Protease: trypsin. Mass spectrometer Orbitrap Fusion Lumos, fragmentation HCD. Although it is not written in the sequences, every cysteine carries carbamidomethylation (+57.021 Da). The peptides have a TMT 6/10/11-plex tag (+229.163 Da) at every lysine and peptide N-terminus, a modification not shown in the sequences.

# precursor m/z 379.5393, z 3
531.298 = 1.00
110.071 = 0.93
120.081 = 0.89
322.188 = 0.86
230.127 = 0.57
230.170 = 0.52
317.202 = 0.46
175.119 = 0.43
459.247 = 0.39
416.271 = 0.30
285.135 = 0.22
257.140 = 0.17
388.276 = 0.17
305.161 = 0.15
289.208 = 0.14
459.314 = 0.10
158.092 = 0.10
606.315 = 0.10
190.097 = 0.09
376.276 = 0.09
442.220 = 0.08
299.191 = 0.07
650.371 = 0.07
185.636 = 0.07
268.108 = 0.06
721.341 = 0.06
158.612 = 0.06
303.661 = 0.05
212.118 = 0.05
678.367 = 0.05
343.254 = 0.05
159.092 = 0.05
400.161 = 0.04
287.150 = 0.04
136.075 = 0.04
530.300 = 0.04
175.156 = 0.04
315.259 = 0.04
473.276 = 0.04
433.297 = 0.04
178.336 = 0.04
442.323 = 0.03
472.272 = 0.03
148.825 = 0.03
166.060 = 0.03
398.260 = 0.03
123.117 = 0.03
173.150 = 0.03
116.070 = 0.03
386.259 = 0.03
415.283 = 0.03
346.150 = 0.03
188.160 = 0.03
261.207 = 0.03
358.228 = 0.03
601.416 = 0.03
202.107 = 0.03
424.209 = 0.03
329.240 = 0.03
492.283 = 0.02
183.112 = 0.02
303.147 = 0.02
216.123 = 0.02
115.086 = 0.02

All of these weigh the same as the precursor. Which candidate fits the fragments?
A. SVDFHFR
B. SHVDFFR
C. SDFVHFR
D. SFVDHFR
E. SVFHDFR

Answer: A

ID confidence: high, 99%
Annotation: y1 (175.119); y2 (322.188); y3 (459.247); y3++ (230.127); y4 (606.315); y4++ (303.661); y5 (721.341); b1 (317.202); b2 (416.271); b3 (531.298); b4 (678.367); y1-NH3 (158.092); y2-NH3 (305.161); y3-NH3 (442.220); b2-H2O (398.260); a1 (289.208); a2 (388.276); a4 (650.371); internal-FH-CO (257.140); internal-FH (285.135); internal-DFH (400.161); imm H (110.071); imm F (120.081); tag ion (230.170)